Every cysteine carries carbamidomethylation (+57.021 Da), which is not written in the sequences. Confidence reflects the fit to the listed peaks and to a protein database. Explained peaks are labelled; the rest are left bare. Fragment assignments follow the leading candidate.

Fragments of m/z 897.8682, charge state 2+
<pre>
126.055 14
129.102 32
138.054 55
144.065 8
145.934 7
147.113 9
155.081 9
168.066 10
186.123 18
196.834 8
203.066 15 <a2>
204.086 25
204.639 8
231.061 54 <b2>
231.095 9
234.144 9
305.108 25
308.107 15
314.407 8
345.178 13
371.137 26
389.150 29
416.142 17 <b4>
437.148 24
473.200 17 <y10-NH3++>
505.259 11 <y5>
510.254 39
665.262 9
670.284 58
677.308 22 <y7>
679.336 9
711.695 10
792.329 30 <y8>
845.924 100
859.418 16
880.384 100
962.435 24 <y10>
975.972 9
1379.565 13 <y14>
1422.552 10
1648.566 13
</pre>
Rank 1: DDGQSDSQAVDGDGKTEA 0.90
Mods: none | Formula: C68H107N21O36 | Error: +1.7 ppm | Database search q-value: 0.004 | Protein: Chromogranin-A (Chga, P26339) | Residues: 276-293 | Organism: Mus musculus | Specificity: one end was not made by the enzyme | Order taken from the database: G3-Q4, S5-Q8, A9-V10, G12-D13, G14-A18

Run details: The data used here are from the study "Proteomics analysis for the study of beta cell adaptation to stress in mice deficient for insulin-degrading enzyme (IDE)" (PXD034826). Species of origin: Mus musculus. The sample: strain: NOD; material: pancreatic islets. enzyme=trypsin. The peptides were measured on timsTOF. Peaks come from MaxQuant's processed lists, in which most multiply charged fragments are given as 1+.